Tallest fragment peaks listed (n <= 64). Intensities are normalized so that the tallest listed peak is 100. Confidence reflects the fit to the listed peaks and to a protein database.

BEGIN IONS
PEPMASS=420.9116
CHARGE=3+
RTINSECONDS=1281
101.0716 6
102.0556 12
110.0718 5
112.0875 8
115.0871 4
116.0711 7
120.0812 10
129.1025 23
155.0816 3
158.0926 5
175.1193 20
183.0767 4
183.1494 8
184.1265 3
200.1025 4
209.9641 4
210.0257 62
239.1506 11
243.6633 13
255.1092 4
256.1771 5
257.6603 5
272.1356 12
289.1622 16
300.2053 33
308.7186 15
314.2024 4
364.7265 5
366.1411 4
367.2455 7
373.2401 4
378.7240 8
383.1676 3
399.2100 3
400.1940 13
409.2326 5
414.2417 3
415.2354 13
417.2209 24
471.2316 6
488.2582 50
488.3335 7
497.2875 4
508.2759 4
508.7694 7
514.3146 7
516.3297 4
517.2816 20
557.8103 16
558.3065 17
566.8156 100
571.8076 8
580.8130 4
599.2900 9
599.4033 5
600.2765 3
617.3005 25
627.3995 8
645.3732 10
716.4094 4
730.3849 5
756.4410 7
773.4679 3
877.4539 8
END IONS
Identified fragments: y1 175.1193, y2 289.1622, y3 417.2209, y4 488.2582, y5 617.3005, y6 730.3849, y7 877.4539, y8 2+ 517.2816, y9 2+ 566.8156, b6 773.4679, y1-NH3 158.0926, y2-NH3 272.1356, y3-H2O 399.2100, y3-NH3 400.1940, y4-NH3 471.2316, y5-H2O 599.2900, y5-NH3 600.2765, y8-H2O 2+ 508.2759, y8-NH3 2+ 508.7694, y9-H2O 2+ 557.8103, y9-NH3 2+ 558.3065, b3-NH3 367.2455, b3-NH3 2+ 184.1265, b4-NH3 514.3146, b4-NH3 2+ 257.6603, b5-NH3 627.3995, b5-NH3 2+ 314.2024, b6-NH3 756.4410, b6-NH3 2+ 378.7240, b7-NH3 2+ 414.2417, prec-NH3 3+ 415.2354, int AQ 200.1025, int VR 256.1771, int VRFL 516.3297, Q immonium 101.0716, E immonium 102.0556, R-NH3 immonium 112.0875, F immonium 120.0812
First choice: KVRFLEAQNR
Match confidence: very high, 99%
Chemical formula: C55H93N19O15
Monoisotopic mass: 1259.7099 Da
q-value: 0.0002
Neutral mass: 1259.713 Da
Stretches of unproven order: none

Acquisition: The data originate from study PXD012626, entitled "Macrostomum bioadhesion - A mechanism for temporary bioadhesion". The sample is from Macrostomum lignano. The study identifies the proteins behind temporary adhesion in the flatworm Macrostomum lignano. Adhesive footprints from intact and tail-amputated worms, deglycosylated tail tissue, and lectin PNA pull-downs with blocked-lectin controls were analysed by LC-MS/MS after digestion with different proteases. Recorded for this sample: strain: DV1; material: tail tissue; extract: deglycosylated. Digestion protease: Lys-N. How were the spectra acquired? On Q Exactive, using HCD.